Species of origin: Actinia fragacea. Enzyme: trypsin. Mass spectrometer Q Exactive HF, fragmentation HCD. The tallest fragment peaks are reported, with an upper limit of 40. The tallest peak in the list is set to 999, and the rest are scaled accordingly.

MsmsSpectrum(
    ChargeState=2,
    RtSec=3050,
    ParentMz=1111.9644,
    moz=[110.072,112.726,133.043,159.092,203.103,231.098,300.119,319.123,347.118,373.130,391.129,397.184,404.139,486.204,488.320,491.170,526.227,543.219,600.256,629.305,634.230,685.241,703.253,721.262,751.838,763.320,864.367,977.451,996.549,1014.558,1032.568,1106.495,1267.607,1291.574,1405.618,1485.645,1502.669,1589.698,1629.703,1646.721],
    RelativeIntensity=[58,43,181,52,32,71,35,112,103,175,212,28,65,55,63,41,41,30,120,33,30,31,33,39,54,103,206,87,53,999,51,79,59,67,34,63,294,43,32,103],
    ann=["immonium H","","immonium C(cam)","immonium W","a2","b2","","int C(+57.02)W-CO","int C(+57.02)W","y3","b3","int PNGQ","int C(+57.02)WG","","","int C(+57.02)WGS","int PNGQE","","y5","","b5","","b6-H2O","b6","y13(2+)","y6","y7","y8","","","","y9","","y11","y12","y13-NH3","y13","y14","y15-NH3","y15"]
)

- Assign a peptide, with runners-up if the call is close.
  TEC(+57.02)WGSPNGQEITYNLHGC(+57.02)
Est. probability: 99%

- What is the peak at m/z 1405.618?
  The peak at m/z 1405.618 is y12: the last 12 residues (NGQEITYNLHGC), charge 1+.